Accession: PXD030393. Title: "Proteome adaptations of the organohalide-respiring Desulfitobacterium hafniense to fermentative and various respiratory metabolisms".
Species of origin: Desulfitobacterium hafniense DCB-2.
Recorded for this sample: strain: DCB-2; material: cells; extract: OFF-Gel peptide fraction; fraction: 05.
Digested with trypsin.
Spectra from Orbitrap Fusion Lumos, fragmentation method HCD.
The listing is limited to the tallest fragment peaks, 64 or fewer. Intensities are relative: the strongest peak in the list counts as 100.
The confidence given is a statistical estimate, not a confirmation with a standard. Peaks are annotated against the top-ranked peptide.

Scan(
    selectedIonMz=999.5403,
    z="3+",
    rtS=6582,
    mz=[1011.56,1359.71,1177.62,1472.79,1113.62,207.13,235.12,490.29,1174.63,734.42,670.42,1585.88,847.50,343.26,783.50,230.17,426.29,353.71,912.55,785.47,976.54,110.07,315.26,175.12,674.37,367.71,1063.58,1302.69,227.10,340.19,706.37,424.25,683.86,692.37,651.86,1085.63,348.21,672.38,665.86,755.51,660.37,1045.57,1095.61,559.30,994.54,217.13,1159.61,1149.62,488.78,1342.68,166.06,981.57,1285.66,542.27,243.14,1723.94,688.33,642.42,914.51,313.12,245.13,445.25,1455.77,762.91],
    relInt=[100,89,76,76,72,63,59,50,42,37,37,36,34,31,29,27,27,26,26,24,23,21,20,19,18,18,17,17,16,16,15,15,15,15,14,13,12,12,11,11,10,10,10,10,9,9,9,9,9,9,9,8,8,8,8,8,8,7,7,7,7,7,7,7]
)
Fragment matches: 175.12 = y1 +R, 445.25 = y4 +QAA, 559.30 = y5 +N, 672.38 = y6 +L, 785.47 = y7 +I, 914.51 = y8 +E, 1011.56 = y9 +P, 1174.63 = y10 +Y, 1302.69 = y11 +Q, 1359.71 = y12 +G, 1472.79 = y13 +L, 1585.88 = y14 +L, 343.26 = b1 +(tmt)-L, 490.29 = b2 +M(ox), 734.42 = b4 +PF, 847.50 = b5 +I, 976.54 = b6 +E, 1063.58 = b7 +S, 1177.62 = b8 +N, 706.37 = b10^2 +PH, 762.91 = b11^2 +L, 542.27 = y5-17, 994.54 = y9-17, 1285.66 = y11-17, 1342.68 = y12-17, 1455.77 = y13-17, 426.29 = b2-64, 670.42 = b4-64, 783.50 = b5-64, 912.55 = b6-64, 1045.57 = b7-18, 1113.62 = b8-64, 1159.61 = b8-18, 315.26 = a1, 1149.62 = a8, 207.13 = PH-28 internal, 217.13 = PF-28 internal, 227.10 = PE internal, 235.12 = PH internal, 243.14 = IE internal, 245.13 = PF internal, 340.19 = PEI internal, 348.21 = PHL internal, 688.33 = PFIESN internal, 110.07 = imm H, 230.17 = whole tag
Top hit: (tmt)-LM(ox)PFIESNPHLLGQYPEILNQAAR, 0.99
Modifications: a TMT 6/10/11-plex tag on the N-terminus and oxidation on M2
Theoretical neutral mass: 2995.5793 Da
Precursor error: +6.6 ppm
Matched intensity: 85%
Bond coverage: 19 of 23
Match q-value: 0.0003
Order not fixed by the main ion series: P3-F4, P9-H10, Q21-A23